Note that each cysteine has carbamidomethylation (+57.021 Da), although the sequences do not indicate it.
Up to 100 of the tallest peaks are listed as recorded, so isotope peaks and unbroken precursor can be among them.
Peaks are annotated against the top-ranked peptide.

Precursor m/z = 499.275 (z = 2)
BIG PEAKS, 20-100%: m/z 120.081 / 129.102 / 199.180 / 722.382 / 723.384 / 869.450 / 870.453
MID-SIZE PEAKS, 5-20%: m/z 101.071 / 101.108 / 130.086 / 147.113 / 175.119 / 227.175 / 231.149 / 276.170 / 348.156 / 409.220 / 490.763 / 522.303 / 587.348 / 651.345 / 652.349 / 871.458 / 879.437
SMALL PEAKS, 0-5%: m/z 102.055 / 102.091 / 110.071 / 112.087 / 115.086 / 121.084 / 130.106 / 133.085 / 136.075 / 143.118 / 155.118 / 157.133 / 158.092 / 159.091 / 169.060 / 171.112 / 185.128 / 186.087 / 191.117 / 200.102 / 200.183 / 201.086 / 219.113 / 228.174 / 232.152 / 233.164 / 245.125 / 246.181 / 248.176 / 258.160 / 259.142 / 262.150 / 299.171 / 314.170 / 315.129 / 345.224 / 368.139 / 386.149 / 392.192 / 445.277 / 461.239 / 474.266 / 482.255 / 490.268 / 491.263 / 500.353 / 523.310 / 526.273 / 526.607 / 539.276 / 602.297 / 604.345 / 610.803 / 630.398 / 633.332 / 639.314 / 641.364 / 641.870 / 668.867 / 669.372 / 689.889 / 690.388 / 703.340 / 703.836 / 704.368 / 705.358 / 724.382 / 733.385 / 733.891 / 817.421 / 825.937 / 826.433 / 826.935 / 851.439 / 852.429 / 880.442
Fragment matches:
ion	m/z
y1	175.12
y2	262.15
y3	409.22
y4	522.30
y5	651.35
y6	722.38
y7	869.45
b2	276.17
y1-NH3	158.09
y2-NH3	245.13
y3-NH3	392.19
y5-H2O	633.33
y6-H2O	704.37
y6-NH3	705.36
y7-H2O	851.44
y7-NH3	852.43
b2-H2O	258.16
b2-NH3	259.14
a1	101.11
a2	248.18
parent-H2O++	490.27
parent-NH3++	490.76
internal FA-CO	191.12
internal AE	201.09
internal FA	219.11
internal AEL	314.17
internal FAE	348.16
internal FAEL	461.24
immonium E	102.06
immonium R-NH3	112.09
immonium F	120.08
immonium F isotope	121.08
parent-NH3++ isotope	491.26
y4 isotope	523.31
y5 isotope	652.35
y6 isotope	723.38
y6 2nd isotope	724.38
y7 isotope	870.45
y7 2nd isotope	871.46
Putative IDs:
1. KFAELFSR [near certain]
Elemental formula: C47H72N12O12 | Matched intensity: 57% | Observed mass: 996.535 Da

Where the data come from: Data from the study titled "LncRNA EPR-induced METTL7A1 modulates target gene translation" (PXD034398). Derived from Mus musculus. Protein cleavage by trypsin. Mass spectrometer used: Q Exactive.